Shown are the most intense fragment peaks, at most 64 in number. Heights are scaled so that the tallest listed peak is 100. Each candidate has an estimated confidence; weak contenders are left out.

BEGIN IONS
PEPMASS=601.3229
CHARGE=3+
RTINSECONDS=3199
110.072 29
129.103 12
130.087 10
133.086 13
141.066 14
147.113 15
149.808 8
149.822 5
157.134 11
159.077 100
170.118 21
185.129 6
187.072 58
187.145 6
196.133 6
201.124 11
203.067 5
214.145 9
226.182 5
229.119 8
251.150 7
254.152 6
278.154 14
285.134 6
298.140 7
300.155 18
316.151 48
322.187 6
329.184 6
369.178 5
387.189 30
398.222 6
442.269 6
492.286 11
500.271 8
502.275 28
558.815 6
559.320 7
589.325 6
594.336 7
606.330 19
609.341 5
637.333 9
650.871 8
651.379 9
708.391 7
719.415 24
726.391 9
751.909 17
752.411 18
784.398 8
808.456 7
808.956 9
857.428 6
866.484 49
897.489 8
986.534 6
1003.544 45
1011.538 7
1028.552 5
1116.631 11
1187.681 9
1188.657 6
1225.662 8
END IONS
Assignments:
mz,ion
147.11,y1 +K
278.15,y2 +M
492.29,y3 +K[hydroxyisobutyryl]
606.33,y4 +N
719.42,y5 +L
866.48,y6 +F
1003.54,y7 +H
502.28,y7++
1116.63,y8 +L
558.82,y8++
594.34,y9++ +A
708.39,y11++ +DL
751.91,y12++ +S
808.46,y13++ +L
187.07,b2 +DA
300.16,b3 +L
387.19,b4 +S
129.10,y1-H2O
130.09,y1-NH3
369.18,b4-H2O
159.08,a2
157.13,int(AL-CO)
185.13,int(AL)
201.12,int(LS)
203.07,int(SD)
229.12,int(DL)
251.15,int(LH)
285.13,int(HF)
298.14,int(LSD-H2O)
316.15,int(LSD)
322.19,int(ALH)
329.18,int(NK[hydroxyisobutyryl])
398.22,int(LHF)
442.27,int(LNK[hydroxyisobutyryl])
110.07,immonium H
559.32,y8++ isotope
752.41,y12++ isotope
808.96,y13++ isotope
Hits:
- DALSDLALHFLNK[hydroxyisobutyryl]MK	probable, 90%
Modified residues: hydroxyisobutyrylation on K13
Molecular formula: C81H132N20O24S
Mass error: +1.4 ppm
Backbone bonds with an ion: 12 of 14
Protein match: T-complex protein 1 subunit delta (Cct4, P80315)
Order not fixed by the main ion series: D1-A2, D5-L6

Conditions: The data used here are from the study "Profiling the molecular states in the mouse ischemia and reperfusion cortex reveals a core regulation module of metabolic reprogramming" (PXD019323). Sample: Mus musculus. The digesting enzyme was trypsin. Acquisition details: instrument Q Exactive Plus, fragmentation HCD.